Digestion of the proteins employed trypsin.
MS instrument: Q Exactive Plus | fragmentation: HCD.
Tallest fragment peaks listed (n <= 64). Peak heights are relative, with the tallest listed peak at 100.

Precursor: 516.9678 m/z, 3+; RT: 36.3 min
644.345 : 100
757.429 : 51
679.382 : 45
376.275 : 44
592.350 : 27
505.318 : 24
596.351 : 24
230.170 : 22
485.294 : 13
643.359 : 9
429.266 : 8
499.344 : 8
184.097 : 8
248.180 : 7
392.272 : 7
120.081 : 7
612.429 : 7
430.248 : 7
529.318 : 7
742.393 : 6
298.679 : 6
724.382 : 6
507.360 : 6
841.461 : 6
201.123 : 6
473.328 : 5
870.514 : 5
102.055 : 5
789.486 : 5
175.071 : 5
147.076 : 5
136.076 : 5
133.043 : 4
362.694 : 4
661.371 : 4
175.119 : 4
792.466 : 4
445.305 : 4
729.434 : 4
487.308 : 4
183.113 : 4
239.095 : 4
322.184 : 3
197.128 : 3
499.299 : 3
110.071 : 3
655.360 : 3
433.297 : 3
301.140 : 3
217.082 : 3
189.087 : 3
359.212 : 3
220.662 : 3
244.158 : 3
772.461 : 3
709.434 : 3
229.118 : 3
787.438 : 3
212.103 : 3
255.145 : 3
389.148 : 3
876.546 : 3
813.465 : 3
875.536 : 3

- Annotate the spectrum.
  376.275 y(1) +K(tmt)
505.318 y(2) +E
592.350 y(3) +S
679.382 y(4) +S
792.466 y(5) +L
359.212 b(1) +(tmt)-E
430.248 b(2) +A
529.318 b(3) +V
644.345 b(4) +D
757.429 b(5) +I
870.514 b(6) +L
487.308 y(2)-H2O
244.158 y(2)-H2O^2
661.371 y(4)-H2O
729.434 a(5)
147.076 int SS-CO
175.071 int SS
183.113 int LS-H2O
189.087 int SE-CO
201.123 int LS
217.082 int SE
229.118 int DI
102.055 immonium E
230.170 intact tag

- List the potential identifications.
  1. (tmt)-EAVDILSSEK(tmt): almost certain

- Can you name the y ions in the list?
  y1, y2, y3, y4 and y5.